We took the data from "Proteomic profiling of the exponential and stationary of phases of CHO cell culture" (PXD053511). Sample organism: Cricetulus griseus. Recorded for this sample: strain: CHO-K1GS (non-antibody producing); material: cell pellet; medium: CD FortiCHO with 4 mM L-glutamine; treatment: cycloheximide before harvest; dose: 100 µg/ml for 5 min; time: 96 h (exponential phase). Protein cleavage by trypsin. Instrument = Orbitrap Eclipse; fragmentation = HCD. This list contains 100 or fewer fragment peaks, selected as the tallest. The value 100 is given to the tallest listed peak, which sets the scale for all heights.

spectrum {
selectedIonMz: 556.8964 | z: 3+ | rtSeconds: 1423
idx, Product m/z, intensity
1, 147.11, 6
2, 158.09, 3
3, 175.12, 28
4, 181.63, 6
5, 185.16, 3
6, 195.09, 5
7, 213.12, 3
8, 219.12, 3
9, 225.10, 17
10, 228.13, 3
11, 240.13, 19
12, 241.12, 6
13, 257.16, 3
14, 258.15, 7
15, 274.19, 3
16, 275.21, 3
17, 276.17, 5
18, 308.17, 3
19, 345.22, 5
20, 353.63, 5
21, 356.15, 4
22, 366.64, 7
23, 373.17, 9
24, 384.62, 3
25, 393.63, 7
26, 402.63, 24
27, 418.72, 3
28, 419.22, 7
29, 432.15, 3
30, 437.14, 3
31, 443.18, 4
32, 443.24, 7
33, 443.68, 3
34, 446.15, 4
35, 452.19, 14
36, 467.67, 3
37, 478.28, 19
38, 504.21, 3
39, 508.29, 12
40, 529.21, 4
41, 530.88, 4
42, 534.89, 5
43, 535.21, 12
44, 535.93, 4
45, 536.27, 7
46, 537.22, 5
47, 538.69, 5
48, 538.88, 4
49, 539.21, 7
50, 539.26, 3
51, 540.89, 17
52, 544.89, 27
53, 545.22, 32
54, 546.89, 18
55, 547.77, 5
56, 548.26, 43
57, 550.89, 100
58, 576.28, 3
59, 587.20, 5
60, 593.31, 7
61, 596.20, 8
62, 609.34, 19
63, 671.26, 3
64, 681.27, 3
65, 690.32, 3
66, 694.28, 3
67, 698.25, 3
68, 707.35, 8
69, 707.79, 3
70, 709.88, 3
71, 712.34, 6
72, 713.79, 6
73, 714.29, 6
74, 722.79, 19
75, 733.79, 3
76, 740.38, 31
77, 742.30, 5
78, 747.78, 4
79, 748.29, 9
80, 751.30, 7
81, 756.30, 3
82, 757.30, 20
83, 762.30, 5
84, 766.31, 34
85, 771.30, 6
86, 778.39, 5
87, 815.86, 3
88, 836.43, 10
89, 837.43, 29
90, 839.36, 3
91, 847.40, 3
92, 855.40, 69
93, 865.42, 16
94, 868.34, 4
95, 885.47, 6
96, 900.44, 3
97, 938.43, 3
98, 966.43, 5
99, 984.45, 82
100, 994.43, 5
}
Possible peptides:
  HSGPNSADSANDGFVR plus a calcium ion in place of two protons (+37.947 Da), site not determined (prob. 0.90)
Protein's organism: Cricetulus griseus
Interpreted peaks: y1+ at 175.12, y2+ at 274.19, y4+ at 478.28, y5+ at 593.31, y6+ at 707.35, y7+ at 778.39, y8+ at 865.42, y10++ at 545.22, y13++ at 694.28, y14++ at 722.79, y15++ at 766.31, b2+ at 225.10, b8++ at 402.63, b9++ at 446.15, b11++ at 538.69, b12++ at 596.20, b14++ at 698.25, b15++ at 747.78, y1-NH3+ at 158.09, y2-NH3+ at 257.16, y5-NH3+ at 576.28, y6-NH3+ at 690.32, y8-H2O+ at 847.40, y14-H2O++ at 713.79, y14-NH3++ at 714.29, y15-H2O++ at 757.30, b8-H2O++ at 393.63, b9-H2O++ at 437.14, b12-H2O++ at 587.20, parent-H2O+++ at 550.89